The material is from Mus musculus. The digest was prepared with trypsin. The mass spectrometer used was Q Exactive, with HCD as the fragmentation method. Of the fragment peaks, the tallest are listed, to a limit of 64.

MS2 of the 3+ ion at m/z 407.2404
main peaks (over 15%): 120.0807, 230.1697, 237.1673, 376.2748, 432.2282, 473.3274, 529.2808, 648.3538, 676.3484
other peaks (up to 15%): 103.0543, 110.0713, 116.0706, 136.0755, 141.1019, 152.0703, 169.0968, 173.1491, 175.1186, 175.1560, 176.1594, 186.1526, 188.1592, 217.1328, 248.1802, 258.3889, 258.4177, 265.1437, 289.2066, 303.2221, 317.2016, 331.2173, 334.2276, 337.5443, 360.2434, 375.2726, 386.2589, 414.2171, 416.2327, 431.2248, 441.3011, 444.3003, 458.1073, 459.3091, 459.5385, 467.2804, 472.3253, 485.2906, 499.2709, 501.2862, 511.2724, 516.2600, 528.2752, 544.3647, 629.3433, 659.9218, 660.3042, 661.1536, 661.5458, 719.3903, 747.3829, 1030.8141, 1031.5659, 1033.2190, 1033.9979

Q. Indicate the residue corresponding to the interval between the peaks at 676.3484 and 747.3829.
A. Observed difference: 71.0345. Matching residue: alanine (A). Residue mass: 71.0371.

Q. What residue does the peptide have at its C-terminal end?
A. K (lysine).

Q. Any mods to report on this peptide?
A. Yes, modified as follows: a TMT 6/10/11-plex tag on the N-terminus and a TMT 6/10/11-plex tag on K7.

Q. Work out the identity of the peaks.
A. 120.0807 is imm F, 141.1019 is internal-AP-CO, 169.0968 is internal-AP, 230.1697 is whole tag, 237.1673 is y(2)++, 289.2066 is a(1)+, 317.2016 is b(1)+, 376.2748 is y(1)+, 414.2171 is b(2)-H2O+, 432.2282 is b(2)+, 473.3274 is y(2)+, 501.2862 is a(3)+, 511.2724 is b(3)-H2O+, 529.2808 is b(3)+, 544.3647 is y(3)+, 648.3538 is a(4)+, 676.3484 is b(4)+, 719.3903 is a(5)+, 747.3829 is b(5)+

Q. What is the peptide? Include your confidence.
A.
#1 (+229.16)-SDPFAPK(+229.16) (99%)

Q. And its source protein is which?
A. Thyroid hormone receptor-associated protein 3 (Thrap3, Q569Z6), residues 387 to 393.

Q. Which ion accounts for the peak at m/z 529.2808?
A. m/z 529.2808 is b(3)+: the first 3 residues (SDP), charge 1+.

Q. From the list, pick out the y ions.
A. y1, y2 and y3.